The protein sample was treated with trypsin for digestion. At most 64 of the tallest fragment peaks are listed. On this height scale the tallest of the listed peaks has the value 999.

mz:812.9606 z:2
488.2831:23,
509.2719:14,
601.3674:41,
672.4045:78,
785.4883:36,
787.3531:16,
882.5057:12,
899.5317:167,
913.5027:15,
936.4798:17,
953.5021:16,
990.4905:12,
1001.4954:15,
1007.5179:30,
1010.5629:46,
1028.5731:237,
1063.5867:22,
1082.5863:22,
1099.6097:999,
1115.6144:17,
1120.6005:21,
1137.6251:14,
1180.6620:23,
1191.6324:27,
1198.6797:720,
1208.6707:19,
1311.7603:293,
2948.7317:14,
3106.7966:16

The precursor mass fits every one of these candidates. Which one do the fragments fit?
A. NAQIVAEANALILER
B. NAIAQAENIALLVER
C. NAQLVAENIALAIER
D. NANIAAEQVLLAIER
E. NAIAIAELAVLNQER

Choice C, NAQLVAENIALAIER. Number of matched b and y ions: 6 for A, 0 for B, 12 for C, 4 for D and 0 for E.

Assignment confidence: 99%
What each peak is: {"488.2831": "y4", "601.3674": "y5", "672.4045": "y6", "785.4883": "y7", "899.5317": "y8", "1028.5731": "y9", "1099.6097": "y10", "1198.6797": "y11", "1311.7603": "y12", "953.5021": "b9", "1137.6251": "b11", "1208.6707": "b12", "882.5057": "y8-NH3", "1010.5629": "y9-H2O", "1082.5863": "y10-NH3", "1180.6620": "y11-H2O", "509.2719": "b5-NH3", "936.4798": "b9-NH3", "1007.5179": "b10-NH3", "1120.6005": "b11-NH3", "1191.6324": "b12-NH3"}